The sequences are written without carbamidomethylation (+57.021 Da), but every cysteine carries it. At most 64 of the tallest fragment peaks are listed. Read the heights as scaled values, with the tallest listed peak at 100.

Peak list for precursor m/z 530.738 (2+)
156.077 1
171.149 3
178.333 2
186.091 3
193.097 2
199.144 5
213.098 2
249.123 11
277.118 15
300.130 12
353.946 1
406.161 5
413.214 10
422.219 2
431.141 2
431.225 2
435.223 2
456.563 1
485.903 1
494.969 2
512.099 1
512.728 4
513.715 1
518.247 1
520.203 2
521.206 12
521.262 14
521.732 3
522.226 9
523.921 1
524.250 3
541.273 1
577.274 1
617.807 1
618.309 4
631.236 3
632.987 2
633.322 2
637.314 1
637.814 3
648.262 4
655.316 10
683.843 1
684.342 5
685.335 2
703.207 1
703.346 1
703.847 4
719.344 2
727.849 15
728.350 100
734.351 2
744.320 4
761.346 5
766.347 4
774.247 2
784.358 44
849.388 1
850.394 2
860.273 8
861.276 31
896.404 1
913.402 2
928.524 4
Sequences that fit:
1) FEENQISGH	0.99
Calculated mass: 1059.4621 Da; Intensity explained: 37%; Bond coverage: 8 of 8; Precursor neutral mass: 1059.461 Da; Residues whose order the peaks leave open: none
Marked peaks:
156.077 1 y(1)
171.149 3 ?
178.333 2 ?
186.091 3 ?
193.097 2 ?
199.144 5 ?
213.098 2 y(2)
249.123 11 a(2)
277.118 15 b(2)
300.130 12 y(3)
353.946 1 ?
406.161 5 b(3)
413.214 10 y(4)
422.219 2 ?
431.141 2 ?
431.225 2 ?
435.223 2 ?
456.563 1 ?
485.903 1 ?
494.969 2 ?
512.099 1 ?
512.728 4 ?
513.715 1 ?
518.247 1 ?
520.203 2 b(4)
521.206 12 ?
521.262 14 ?
521.732 3 precursor-H2O(2+)
522.226 9 precursor-NH3(2+)
523.921 1 ?
524.250 3 y(5)-NH3
541.273 1 y(5)
577.274 1 ?
617.807 1 ?
618.309 4 ?
631.236 3 b(5)-NH3
632.987 2 ?
633.322 2 ?
637.314 1 ?
637.814 3 ?
648.262 4 b(5)
655.316 10 y(6)
683.843 1 ?
684.342 5 ?
685.335 2 ?
703.207 1 ?
703.346 1 ?
703.847 4 ?
719.344 2 ?
727.849 15 ?
728.350 100 ?
734.351 2 ?
744.320 4 b(6)-NH3
761.346 5 b(6)
766.347 4 y(7)-H2O
774.247 2 ?
784.358 44 y(7)
849.388 1 ?
850.394 2 ?
860.273 8 ?
861.276 31 ?
896.404 1 ?
913.402 2 y(8)
928.524 4 ?

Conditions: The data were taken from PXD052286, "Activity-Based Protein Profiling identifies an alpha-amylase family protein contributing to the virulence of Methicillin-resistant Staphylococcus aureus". The sample material stems from Staphylococcus aureus. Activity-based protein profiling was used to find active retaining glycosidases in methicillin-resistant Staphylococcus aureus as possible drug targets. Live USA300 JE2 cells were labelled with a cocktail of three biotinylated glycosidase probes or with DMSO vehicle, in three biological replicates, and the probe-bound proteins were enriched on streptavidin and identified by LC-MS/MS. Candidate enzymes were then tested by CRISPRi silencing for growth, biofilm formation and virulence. The proteins had been digested by trypsin. Setup: LTQ Orbitrap, CID.